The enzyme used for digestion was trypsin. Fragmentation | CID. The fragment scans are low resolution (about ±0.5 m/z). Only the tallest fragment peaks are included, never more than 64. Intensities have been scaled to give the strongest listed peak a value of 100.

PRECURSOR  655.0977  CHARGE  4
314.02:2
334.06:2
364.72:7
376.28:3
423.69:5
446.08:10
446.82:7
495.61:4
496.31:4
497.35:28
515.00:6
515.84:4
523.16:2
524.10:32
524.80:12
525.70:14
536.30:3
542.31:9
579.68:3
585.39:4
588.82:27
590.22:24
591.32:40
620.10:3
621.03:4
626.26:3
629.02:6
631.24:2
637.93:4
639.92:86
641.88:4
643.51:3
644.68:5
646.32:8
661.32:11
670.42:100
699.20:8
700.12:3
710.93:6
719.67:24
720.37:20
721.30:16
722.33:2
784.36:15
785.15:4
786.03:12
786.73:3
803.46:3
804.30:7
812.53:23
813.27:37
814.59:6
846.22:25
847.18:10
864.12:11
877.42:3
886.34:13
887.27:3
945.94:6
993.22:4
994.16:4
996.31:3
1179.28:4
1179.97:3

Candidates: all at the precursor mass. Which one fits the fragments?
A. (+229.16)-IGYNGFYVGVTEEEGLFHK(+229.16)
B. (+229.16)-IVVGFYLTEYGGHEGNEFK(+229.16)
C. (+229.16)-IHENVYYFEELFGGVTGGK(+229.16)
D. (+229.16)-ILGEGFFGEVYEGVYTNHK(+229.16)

Answer: D
b and y ions with a match: 4 for A, 2 for B, 3 for C and 22 for D.

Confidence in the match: 99%
Ions assigned:
* 376.28 = y1
* 497.35 = b7++
* 524.10 = y7++
* 542.31 = y12+++
* 588.82 = y8++
* 590.22 = b9++
* 591.32 = y13+++
* 639.92 = b10++
* 661.32 = y9-H2O++
* 670.42 = y9++
* 699.20 = b5
* 700.12 = b5 M+1
* 719.67 = y10++
* 784.36 = y11++
* 786.03 = b12++
* 813.27 = y12++
* 814.59 = b13++
* 864.12 = b14++
* 886.34 = y13++